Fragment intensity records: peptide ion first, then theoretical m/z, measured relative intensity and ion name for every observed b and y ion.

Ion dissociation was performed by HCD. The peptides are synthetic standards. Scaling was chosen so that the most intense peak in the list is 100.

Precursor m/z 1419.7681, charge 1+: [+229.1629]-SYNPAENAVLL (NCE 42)
#1 (317.202;72) "b1"
#2 (480.266;53) "b2"
#3 (594.308;100) "b3"
#4 (691.361;18) "b4"
#5 (762.398;17) "b5"
#6 (891.441;16) "b6"
#7 (1005.484;17) "b7"
#8 (1076.521;4) "b8"

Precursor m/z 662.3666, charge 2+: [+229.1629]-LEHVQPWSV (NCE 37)
#1 (205.118;5) "y2"
#2 (343.254;12) "b1"
#3 (354.716;19) "b4++"
#4 (391.198;9) "y3"
#5 (418.745;70) "b5++"
#6 (467.271;6) "b6++"
#7 (472.297;50) "b2"
#8 (488.250;16) "y4"
#9 (603.827;3) "b8++"
#10 (609.356;100) "b3"
#11 (708.424;57) "b4"
#12 (836.483;49) "b5"

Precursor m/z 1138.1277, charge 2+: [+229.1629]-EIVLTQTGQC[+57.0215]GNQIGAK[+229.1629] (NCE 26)
#1 (359.213;31) "b1"
#2 (376.276;38) "y1"
#3 (472.297;38) "b2"
#4 (504.334;77) "y3"
#5 (571.365;85) "b3"
#6 (617.418;31) "y4"
#7 (684.449;100) "b4"
#8 (745.477;15) "y5"
#9 (785.497;54) "b5"
#10 (913.556;62) "b6"
#11 (916.541;23) "y7"
#12 (1014.603;69) "b7"
#13 (1071.625;23) "b8"
#14 (1076.572;46) "y8"
#15 (1199.683;38) "b9"
#16 (1261.652;100) "y10"
#17 (1359.714;23) "b10"
#18 (1362.700;92) "y11"
#19 (1490.758;54) "y12"
#20 (1591.806;92) "y13"
#21 (1658.837;23) "b13"
#22 (1704.890;69) "y14"
#23 (1771.921;54) "b14"
#24 (1803.958;38) "y15"
#25 (1899.980;15) "b16"
#26 (1917.042;15) "y16"

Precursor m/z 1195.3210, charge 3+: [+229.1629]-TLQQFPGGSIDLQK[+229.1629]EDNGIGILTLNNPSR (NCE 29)
#1 (700.419;33) "b4"
#2 (847.488;100) "b5"
#3 (1106.118;100) "y18++"
#4 (1108.602;67) "b16++"
#5 (1163.632;33) "y19++"
#6 (1368.759;67) "y13"
#7 (1369.238;100) "y24++"
#8 (1373.726;33) "b11"
#9 (1442.795;33) "b23++"